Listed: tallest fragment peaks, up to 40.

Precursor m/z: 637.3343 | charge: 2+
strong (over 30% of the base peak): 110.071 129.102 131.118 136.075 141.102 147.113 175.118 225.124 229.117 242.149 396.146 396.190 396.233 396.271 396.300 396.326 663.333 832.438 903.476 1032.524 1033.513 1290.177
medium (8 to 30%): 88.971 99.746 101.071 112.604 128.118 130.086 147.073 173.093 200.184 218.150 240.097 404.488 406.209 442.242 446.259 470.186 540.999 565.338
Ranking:
  IQEAGTEVVEAK (confidence 99%)
Modifications: none | Chemical formula: C54H92N14O21 | Theoretical neutral mass: 1272.6561 Da | Precursor error: -1.6 ppm | Explained intensity: 33% | Cleavages seen: 6 of 11 | Protein: Malate dehydrogenase (G4VBJ0) | Protein positions: 231-242 | Neutral mass: 1272.654 Da | Residues the ladder does not order: I1-Q2, G5-V8, V9-E10
Fragment ions: 147.113 y_1; 218.150 y_2; 446.259 y_4; 832.438 y_8; 903.476 y_9; 1032.524 y_10; 242.149 b_2; 129.102 y_1-H2O; 130.086 y_1-NH3; 225.124 b_2-NH3; 101.071 imm. Q

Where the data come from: The sample under study is from Schistosoma mansoni. Reanalysis of shotgun proteomics data from dissected esophageal fragments of adult Schistosoma mansoni worms, aimed at characterising esophageal gland proteins (such as MEG proteins) as potential vaccine antigens. The original design compared esophageal fragments with the posterior male body as a reference proteome. Sample conditions: material: esophageal fragment of adult worm; time: adult, 45 days after mouse infection. Proteins were cut into peptides with trypsin. Mass spectrometer: Q Exactive HF.